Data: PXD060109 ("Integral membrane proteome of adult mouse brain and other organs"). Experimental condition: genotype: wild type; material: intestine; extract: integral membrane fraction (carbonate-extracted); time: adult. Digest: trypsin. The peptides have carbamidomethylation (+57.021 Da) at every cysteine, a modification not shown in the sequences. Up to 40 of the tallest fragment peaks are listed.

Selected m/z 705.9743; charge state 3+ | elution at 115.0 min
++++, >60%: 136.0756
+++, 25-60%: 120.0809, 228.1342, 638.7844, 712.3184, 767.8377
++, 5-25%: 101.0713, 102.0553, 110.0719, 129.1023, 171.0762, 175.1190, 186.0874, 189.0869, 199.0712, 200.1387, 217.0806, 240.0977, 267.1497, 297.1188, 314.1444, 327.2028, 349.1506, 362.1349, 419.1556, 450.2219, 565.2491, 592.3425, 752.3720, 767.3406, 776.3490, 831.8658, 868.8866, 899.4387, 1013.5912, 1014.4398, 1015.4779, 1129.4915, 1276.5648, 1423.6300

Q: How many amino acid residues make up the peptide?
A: Length: 17 residues.

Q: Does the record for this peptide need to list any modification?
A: No, nothing to report.

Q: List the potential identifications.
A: {"ESYGQQFFDDFCSTTKR": 0.99}

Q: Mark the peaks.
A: 175.1190 is y1 | 592.3425 is y5 | 752.3720 is y6 | 899.4387 is y7 | 450.2219 is y7++ | 1129.4915 is y9 | 565.2491 is y9++ | 1276.5648 is y10 | 638.7844 is y10++ | 1423.6300 is y11 | 712.3184 is y11++ | 776.3490 is y12++ | 868.8866 is y14++ | 217.0806 is b2 | 767.3406 is y12-H2O++ | 767.8377 is y12-NH3++ | 831.8658 is y13-NH3++ | 199.0712 is b2-H2O | 362.1349 is b3-H2O | 419.1556 is b4-H2O | 102.0553 is a1 | 189.0869 is a2 | 186.0874 is internal GQ | 314.1444 is internal GQQ | 349.1506 is internal YGQ | 101.0713 is imm Q | 120.0809 is imm F | 136.0756 is imm Y

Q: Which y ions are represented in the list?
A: y1, y5, y6, y7, y9, y10, y11, y12 and y14.

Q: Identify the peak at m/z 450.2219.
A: The signal at m/z 450.2219 is annotated y7++: the last 7 residues (FCSTTKR), charge 2+.

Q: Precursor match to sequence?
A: The deviation from the calculated m/z of 705.9741 is +0.3 ppm.